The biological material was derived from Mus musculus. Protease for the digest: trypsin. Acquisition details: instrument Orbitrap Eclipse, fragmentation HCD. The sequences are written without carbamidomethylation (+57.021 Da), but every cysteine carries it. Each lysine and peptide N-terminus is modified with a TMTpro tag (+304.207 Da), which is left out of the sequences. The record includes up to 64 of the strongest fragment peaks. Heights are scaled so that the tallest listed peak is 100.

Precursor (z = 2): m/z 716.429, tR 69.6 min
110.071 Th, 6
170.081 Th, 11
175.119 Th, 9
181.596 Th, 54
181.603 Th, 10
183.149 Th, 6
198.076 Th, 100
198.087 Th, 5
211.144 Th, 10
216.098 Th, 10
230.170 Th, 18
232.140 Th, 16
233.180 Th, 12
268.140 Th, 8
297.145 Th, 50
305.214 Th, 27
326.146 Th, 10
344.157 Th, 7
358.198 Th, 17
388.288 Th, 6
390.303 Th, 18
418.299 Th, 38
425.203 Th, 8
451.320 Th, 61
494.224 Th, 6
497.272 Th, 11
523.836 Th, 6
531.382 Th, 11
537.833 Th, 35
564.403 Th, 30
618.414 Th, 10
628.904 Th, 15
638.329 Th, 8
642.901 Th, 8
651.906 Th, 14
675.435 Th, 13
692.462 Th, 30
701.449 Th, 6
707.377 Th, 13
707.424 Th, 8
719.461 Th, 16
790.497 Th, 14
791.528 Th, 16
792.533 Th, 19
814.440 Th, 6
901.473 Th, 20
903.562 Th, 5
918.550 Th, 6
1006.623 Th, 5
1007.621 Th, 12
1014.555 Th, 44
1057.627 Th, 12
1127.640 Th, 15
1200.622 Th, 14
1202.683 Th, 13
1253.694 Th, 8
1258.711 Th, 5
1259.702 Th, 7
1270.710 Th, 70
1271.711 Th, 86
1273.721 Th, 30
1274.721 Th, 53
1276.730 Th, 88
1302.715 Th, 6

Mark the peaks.
305.214 (tag ion), 358.198 (y3+), 390.303 (a1+), 418.299 (b1+), 497.272 (y4-NH3+), 531.382 (b2+), 537.833 (b7++), 618.414 (b3+), 642.901 (b9++), 701.449 (b4-H2O+), 707.424 (prec-H2O++), 719.461 (b4+), 790.497 (b5+), 814.440 (y7+), 901.473 (y8+), 918.550 (b6+), 1014.555 (y9+), 1057.627 (b7-NH3+)

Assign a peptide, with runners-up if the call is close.
ILSTAQRPLE
Est. probability: 99%

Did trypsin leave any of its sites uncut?
None present.